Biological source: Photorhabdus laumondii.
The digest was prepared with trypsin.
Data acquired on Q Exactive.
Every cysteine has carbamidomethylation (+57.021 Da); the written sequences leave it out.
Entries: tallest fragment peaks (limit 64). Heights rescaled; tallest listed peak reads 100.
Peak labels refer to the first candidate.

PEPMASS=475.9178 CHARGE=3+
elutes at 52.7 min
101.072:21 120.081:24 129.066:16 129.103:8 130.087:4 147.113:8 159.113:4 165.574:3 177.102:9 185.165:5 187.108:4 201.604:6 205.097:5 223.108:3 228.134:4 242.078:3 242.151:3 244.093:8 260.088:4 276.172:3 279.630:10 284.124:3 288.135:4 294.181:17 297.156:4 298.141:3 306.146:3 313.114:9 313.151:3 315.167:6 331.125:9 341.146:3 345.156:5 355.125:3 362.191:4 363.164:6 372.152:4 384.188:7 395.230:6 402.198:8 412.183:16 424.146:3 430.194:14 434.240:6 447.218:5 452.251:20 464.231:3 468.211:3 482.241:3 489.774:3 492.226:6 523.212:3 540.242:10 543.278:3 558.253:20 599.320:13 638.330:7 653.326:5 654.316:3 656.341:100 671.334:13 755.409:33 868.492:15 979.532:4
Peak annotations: 147.113 = y1 | 294.181 = y2 | 395.230 = y3 | 452.251 = y4 | 599.320 = y5 | 656.341 = y6 | 755.409 = y7 | 868.492 = y8 | 129.066 = b2 | 244.093 = b3 | 331.125 = b4 | 430.194 = b5 | 558.253 = b6 | 671.334 = b7 | 129.103 = y1-H2O | 130.087 = y1-NH3 | 276.172 = y2-H2O | 434.240 = y4-H2O | 638.330 = y6-H2O | 979.532 = y9-NH3 | 489.774 = y9-H2O^2 | 313.114 = b4-H2O | 412.183 = b5-H2O | 540.242 = b6-H2O | 653.326 = b7-H2O | 654.316 = b7-NH3 | 101.072 = a2 | 402.198 = a5 | 159.113 = SV-CO internal | 177.102 = GF-CO internal | 187.108 = SV internal | 205.097 = GF internal | 228.134 = VQ internal | 242.078 = GDS-H2O internal | 242.151 = QL internal | 260.088 = GDS internal | 288.135 = FGT-H2O internal | 297.156 = SVQ-H2O internal | 306.146 = FGT internal | 315.167 = SVQ internal | 363.164 = GFGT internal | 120.081 = F immonium
Potential peptides:
  AGDSVQLVGFGTFK (confidence 99%)
Modifications: none | Bonds covered: 12 of 13 | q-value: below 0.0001 | Species: Photorhabdus laumondii